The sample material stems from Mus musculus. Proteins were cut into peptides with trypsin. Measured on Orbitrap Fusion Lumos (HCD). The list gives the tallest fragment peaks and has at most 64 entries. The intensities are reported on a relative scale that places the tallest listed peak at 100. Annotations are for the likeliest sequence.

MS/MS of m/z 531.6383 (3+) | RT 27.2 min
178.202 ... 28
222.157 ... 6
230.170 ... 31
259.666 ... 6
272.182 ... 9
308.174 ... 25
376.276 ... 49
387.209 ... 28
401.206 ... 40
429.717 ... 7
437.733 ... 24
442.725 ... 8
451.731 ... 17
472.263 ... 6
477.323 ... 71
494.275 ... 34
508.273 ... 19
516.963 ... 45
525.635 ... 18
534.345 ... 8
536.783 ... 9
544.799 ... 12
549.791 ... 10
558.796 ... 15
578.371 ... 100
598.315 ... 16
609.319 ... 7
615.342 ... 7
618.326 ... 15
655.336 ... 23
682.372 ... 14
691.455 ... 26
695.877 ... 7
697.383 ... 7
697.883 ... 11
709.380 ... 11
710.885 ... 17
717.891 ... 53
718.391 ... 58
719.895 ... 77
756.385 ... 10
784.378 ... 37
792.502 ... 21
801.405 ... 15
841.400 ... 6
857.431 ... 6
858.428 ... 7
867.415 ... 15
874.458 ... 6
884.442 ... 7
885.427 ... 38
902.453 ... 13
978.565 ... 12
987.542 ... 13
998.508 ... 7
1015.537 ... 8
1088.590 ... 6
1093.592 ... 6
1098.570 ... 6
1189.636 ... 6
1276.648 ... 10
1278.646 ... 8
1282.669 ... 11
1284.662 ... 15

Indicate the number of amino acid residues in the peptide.
Length: 10 residues.

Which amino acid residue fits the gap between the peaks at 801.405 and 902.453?
Observed 101.048, residue mass 101.048, matched to threonine (T).

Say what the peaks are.
376.276,y1
477.323,y2
578.371,y3
691.455,y4
792.502,y5
978.565,y7
1093.592,y8
615.342,b3
308.174,b3++
801.405,b5
401.206,b5++
902.453,b6
451.731,b6++
1015.537,b7
508.273,b7++
558.796,b8++
609.319,b9++
598.315,b3-NH3
655.336,b4-NH3
784.378,b5-NH3
884.442,b6-H2O
885.427,b6-NH3
442.725,b6-H2O++
998.508,b7-NH3
1098.570,b8-H2O
549.791,b8-H2O++
874.458,a6
987.542,a7
525.635,p-H2O+++
230.170,tag ion

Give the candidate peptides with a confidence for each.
{"(+229.16)-NRDGETLTTK(+229.16)": "99%"}

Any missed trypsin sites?
It contains 1, located after R2.

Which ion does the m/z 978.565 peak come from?
At m/z 978.565 the ion is y7, which denotes the last 7 residues (GETLTTK), charge 1+.

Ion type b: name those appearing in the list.
b3, b5, b6, b7, b8 and b9.

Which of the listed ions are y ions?
y1, y2, y3, y4, y5, y7 and y8.